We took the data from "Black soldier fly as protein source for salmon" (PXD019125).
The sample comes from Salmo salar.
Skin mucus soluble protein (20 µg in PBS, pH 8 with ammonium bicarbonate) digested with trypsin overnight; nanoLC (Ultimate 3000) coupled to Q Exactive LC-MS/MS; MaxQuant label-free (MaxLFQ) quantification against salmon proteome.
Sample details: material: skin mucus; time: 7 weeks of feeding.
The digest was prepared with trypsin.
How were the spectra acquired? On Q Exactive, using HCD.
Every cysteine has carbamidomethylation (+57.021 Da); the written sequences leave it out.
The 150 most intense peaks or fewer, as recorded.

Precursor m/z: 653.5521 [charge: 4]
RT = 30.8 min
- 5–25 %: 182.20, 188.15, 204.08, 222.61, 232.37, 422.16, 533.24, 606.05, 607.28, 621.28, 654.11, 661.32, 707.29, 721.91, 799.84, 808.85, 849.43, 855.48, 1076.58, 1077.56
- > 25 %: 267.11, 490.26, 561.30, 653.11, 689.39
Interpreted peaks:
- 490.26: y4
- 561.30: y5
- 689.39: y6
- 849.43: y7
- 533.24: y13(3+)
- 267.11: b2
- 799.84: b13-NH3(2+)
- 422.16: YEE internal
Shortlist:
1. [+42.0106]-SHYEEVKVHGYDEFCKAVSER [90%]
Modifications: acetylation on the N-terminus | Precursor mass error: -0.6 ppm | Intensity explained: 48% | Bond coverage: 6 of 20 | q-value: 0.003 | From protein: Thioredoxin domain-containing protein 17 (TXD17, B5XA92) | Protein positions: 2-22 | Organism: Salmo salar